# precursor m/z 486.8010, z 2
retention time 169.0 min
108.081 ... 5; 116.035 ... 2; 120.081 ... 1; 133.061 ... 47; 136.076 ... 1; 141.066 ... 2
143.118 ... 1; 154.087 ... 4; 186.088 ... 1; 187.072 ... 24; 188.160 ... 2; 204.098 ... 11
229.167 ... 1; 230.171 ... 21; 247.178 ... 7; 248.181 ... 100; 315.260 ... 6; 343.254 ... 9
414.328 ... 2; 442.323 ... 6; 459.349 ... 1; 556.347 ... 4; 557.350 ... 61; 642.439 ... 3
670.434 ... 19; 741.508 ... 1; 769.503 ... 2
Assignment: (tmt)-LVDLVAN - 0.99
Modifications: a TMT 6/10/11-plex tag on the N-terminus
Monoisotopic mass: 971.5854 Da
Error: +2.1 ppm
Bonds covered: 6 of 6
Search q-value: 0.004
Protein: Glyceraldehyde 3-phosphate dehydrogenase NAD(P) binding domain-containing protein (EMIHUDRAFT_421124, R1F431)
Neutral mass: 971.587 Da
Specificity: one end was not made by the enzyme
Residues whose order the peaks leave open: none
Fragment matches:
133.061,y1
204.098,y2
343.254,b1
442.323,b2
557.350,b3
670.434,b4
769.503,b5
116.035,y1-NH3
186.088,y2-H2O
187.072,y2-NH3
315.260,a1
414.328,a2
642.439,a4
741.508,a5
230.171,whole tag

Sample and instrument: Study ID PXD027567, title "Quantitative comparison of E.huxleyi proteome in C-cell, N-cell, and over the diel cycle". The sample material stems from Emiliania huxleyi. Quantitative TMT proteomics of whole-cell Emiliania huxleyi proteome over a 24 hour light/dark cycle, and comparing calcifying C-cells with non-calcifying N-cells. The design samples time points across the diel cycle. Proteolytic enzyme: trypsin. Recorded with HCD fragmentation (instrument: Q Exactive HF).